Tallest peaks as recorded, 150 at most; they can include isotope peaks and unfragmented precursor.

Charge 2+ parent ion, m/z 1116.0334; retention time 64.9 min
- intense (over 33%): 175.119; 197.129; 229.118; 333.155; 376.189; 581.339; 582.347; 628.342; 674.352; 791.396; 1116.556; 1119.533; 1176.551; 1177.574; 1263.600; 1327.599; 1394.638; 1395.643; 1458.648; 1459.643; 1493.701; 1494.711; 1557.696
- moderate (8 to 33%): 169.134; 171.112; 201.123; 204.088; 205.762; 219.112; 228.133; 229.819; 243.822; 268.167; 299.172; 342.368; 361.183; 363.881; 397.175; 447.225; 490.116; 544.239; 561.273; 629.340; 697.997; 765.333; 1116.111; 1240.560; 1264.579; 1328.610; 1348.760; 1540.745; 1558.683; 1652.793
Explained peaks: y1 +R 175.119; y3 +AD 361.183; y6 +PGI 628.342; y7 +Y 791.396; y12 1240.560; y13 +S 1327.599; y14 +M 1458.648; y15 +V 1557.696; b2 +DL 229.118; b3 +F 376.189; b4 +A 447.225; b5 +N 561.273; b6 +I 674.352; y13-CH4SO 1263.600; y14-CH4SO 1394.638; y15-CH4SO 1493.701; y16-H2O 1652.793; b5-NH3 544.239; a2 201.123; GI internal 171.112; FA internal 219.112; NI internal 228.133; PGI internal 268.167; ANI internal 299.172; FAN internal 333.155; y6 iso1 629.340; y13 iso1 1328.610; y14-CH4SO iso1 1395.643; y14 iso1 1459.643; y15-CH4SO iso1 1494.711
Call: DLFANIVMSGGSTM[Oxidation]YPGIADR - almost certain, 99%
Mods: oxidation on M14
Formula: C96H151N25O32S2
Calculated monoisotopic mass: 2230.0398 Da
Bond coverage: 12 of 20
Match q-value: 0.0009
Precursor neutral mass: 2230.052 Da
Stretches of unproven order: D1-L2, G10-M14, P16-I18, A19-D20

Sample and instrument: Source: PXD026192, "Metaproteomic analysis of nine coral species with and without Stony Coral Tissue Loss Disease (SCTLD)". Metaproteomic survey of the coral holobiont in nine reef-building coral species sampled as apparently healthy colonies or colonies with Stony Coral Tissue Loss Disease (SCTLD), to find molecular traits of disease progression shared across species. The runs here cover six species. Experimental condition: organism: Pseudodiploria strigosa; material: coral nubbin (tissue with skeleton). Digestion: trypsin. Instrument | Orbitrap Fusion Lumos.